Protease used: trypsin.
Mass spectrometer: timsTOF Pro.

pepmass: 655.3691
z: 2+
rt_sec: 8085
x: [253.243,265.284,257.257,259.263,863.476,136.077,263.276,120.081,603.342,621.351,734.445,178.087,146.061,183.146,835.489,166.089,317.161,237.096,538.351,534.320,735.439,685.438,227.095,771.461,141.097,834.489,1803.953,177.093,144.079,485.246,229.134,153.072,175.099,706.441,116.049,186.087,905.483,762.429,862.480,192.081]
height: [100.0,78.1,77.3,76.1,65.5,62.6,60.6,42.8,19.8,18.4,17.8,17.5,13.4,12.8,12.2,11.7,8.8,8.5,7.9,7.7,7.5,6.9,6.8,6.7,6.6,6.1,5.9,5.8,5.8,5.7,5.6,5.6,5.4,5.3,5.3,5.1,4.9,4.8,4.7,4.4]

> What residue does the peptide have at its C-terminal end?
The residue is phenylalanine (F).

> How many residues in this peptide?
It has 9 residues.

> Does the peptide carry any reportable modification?
Yes, the peptide carries a TMTpro tag on the N-terminus.

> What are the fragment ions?
166.089	y1 +F
534.320	b2 +(tmtpro)-QT
621.351	b3 +S
734.445	b4 +L
863.476	b5 +E
603.342	b3-H2O
706.441	a4
835.489	a5
120.081	imm F

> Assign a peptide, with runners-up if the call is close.
(tmtpro)-QTSLEPIAF (prob. 0.98)

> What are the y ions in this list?
y1.

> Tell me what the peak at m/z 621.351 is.
The ion observed at m/z 621.351 is b3. It represents the first 3 residues (QTS), charge 1+.

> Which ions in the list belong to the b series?
b2, b3, b4 and b5.